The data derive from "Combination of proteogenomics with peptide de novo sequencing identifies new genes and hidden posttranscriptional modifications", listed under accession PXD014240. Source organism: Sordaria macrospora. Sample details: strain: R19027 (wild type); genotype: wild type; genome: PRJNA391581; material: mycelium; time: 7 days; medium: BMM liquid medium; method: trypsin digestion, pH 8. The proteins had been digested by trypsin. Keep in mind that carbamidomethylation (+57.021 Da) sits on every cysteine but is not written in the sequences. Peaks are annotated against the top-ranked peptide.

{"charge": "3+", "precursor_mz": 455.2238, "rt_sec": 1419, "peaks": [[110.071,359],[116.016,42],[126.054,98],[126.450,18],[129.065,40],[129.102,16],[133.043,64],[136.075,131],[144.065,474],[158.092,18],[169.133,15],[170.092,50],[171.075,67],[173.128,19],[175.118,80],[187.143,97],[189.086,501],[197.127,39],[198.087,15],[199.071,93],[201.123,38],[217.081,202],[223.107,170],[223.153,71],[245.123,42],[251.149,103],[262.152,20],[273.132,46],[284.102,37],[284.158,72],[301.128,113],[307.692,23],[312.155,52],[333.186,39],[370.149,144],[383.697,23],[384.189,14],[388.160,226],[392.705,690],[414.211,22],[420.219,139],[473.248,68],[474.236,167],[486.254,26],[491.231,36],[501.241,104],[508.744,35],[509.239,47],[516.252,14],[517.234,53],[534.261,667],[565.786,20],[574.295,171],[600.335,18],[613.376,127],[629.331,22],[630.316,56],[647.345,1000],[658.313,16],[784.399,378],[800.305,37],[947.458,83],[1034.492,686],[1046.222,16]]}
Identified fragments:
immonium H 110.07
immonium Y 136.08
y1-NH3 158.09
internal IS-CO 173.13
y1 175.12
a2 189.09
b2-H2O 199.07
internal IS 201.12
b2 217.08
internal HL-CO 223.15
y2-NH3 245.12
internal HL 251.15
y2 262.15
internal YH-CO 273.13
internal YH 301.13
b3-H2O 312.16
y3 333.19
internal SYH-H2O 370.15
y7-H2O^2+ 383.70
y7-NH3^2+ 384.19
internal SYH 388.16
y7^2+ 392.71
internal YHL 414.21
y4 420.22
y8^2+ 474.24
internal ISYH 501.24
y9-H2O^2+ 508.74
y9-NH3^2+ 509.24
y5-NH3 517.23
y5 534.26
y10-NH3^2+ 565.79
y10^2+ 574.30
y6-H2O 629.33
y6-NH3 630.32
y6 647.35
y7 784.40
y8 947.46
y9 1034.49
Suggested sequence: DTISYHLNSASR
Confidence: confident
Formula: C57H90N18O21
Calculated monoisotopic mass: 1362.6528 Da
Intensity explained: 80%
Backbone bonds with an ion: 10 of 11
From protein: Presequence protease, mitochondrial (SMACR_03974, A0A8S9A2H5)
Location: 617-628
Organism: Sordaria macrospora
Measured neutral mass: 1362.650 Da
Residues whose order the peaks leave open: D1-T2